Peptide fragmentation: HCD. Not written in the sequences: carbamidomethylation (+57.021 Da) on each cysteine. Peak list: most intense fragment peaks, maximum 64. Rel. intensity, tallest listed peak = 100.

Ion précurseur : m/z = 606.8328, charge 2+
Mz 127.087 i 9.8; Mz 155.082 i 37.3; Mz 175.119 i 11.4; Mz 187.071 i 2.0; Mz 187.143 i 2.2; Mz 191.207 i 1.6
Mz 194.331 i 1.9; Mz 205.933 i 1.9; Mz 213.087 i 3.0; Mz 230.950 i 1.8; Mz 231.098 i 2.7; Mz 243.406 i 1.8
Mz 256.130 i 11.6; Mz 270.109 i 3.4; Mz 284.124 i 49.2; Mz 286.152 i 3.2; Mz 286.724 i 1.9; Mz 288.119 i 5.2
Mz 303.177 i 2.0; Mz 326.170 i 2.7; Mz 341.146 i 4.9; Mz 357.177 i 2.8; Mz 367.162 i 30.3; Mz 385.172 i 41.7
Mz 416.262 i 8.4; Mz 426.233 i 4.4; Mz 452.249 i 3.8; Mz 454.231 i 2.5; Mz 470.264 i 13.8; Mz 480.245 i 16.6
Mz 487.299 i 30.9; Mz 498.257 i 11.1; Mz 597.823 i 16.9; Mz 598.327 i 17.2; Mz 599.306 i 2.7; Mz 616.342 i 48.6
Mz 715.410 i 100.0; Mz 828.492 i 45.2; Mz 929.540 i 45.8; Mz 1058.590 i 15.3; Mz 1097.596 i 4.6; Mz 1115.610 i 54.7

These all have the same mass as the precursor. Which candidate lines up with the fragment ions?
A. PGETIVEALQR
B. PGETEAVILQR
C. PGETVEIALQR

PGETIVEALQR, candidate A.

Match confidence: secure
Labelled peaks: 715.410 y6; 1115.610 y10; 284.124 b3; 616.342 y5; 929.540 y8; 828.492 y7; 385.172 b4; 155.082 b2; 487.299 y4; 367.162 b4-H2O; 598.327 precursor-H2O++ M+1; 597.823 precursor-H2O++; 480.245 b5-H2O; 1058.590 y9; 470.264 a5; 256.130 a3; 175.119 y1; 498.257 b5; 127.087 a2; 416.262 y3; 288.119 internal GET; 1097.596 y10-H2O; 270.109 internal GET-H2O; 286.152 y2-NH3; 213.087 internal ET-H2O; 357.177 a4; 231.098 internal ET; 303.177 y2; 187.071 internal GE